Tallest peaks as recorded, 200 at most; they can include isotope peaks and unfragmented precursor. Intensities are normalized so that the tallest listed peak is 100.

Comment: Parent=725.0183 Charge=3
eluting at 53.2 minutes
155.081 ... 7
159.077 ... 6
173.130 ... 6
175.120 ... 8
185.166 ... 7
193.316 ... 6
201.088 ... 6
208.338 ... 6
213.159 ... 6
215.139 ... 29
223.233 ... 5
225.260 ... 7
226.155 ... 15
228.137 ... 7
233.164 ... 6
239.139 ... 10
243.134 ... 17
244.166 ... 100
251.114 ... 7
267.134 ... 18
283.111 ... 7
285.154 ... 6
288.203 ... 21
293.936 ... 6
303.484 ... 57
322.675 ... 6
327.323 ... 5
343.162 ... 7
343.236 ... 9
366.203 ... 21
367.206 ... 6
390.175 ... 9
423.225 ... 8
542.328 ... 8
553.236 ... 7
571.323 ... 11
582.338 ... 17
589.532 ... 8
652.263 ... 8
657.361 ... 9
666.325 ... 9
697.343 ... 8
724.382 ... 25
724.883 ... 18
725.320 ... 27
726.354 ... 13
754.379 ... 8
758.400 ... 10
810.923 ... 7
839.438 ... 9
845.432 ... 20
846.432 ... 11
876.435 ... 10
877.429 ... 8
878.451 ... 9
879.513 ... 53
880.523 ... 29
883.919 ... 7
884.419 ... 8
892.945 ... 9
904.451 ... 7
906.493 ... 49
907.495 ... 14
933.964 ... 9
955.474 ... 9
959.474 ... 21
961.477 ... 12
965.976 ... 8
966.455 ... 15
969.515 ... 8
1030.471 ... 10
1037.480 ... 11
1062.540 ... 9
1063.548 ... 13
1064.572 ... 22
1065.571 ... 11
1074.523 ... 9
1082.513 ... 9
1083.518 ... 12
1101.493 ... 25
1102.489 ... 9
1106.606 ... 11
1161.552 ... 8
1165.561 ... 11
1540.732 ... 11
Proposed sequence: LEM[Oxidation]YINDLAINSTDGAAVPK, carrying a sodium ion in place of a proton (+21.982 Da) at an undetermined site (0.90)
Observed mass: 2172.033 Da
Identified fragments:
y2	244.166
y3	343.236
y6	542.328
y7	657.361
y8	758.400
y9	845.432
y9++	423.225
y10	959.474
y14++	697.343
y15++	754.379
y16++	810.923
y18++	965.976
b2	243.134
b3	390.175
b4	553.236
b5	666.325
b8	1030.471
b9	1101.493
y2-H2O	226.155
y17-NH3++	883.919
y18-CH4SO++	933.964
b8-CH4SO	966.455
a2	215.139
y9 iso1	846.432
y17-NH3++ iso1	884.419
b9 iso1	1102.489

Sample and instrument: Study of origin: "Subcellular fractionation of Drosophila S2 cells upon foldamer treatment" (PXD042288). The specimen is from Drosophila melanogaster. Recorded for this sample: material: cultured cells; medium: Schneider's Drosophila medium; time: 48 h. Digestion protease: trypsin. These are HCD spectra acquired on Q Exactive HF.